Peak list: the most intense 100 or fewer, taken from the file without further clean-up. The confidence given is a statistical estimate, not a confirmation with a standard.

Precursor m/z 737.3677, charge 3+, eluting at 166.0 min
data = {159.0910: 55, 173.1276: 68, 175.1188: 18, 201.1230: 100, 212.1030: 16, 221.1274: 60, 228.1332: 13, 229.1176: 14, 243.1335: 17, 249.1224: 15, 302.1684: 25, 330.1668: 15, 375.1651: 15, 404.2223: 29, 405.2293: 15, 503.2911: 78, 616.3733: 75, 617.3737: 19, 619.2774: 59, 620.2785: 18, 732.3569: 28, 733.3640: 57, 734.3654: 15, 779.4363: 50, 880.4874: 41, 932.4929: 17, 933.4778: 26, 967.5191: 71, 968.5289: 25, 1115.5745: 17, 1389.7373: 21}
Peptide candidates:
#1 SLTPNYFSWFSTYLVTQR [high]
Modifications: none
Theoretical neutral mass: 2209.0844 Da
Precursor error: -1.4 ppm
Explained intensity: 64%
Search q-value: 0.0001
From protein: General negative regulator of transcription subunit 1 (CDC39, P25655)
Observed mass: 2209.081 Da
Residues the ladder does not order: S1-L2, P4-F10, T16-Q17
Identified fragments: y1 175.1188 | y3 404.2223 | y4 503.2911 | y5 616.3733 | y6 779.4363 | y7 880.4874 | y8 967.5191 | b2 201.1230 | b3 302.1684 | a2 173.1276 | int. PN 212.1030 | int. PNY 375.1651 | immonium W 159.0910 | y3 13C 405.2293 | y5 13C 617.3737 | y8 13C 968.5289

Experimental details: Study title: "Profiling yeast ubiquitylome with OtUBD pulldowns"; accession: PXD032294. Source species: Saccharomyces cerevisiae. The sample: material: whole cell lysate, affinity pulldown eluate; medium: YPD; time: mid-exponential phase. Protease: trypsin. Recorded on Q Exactive.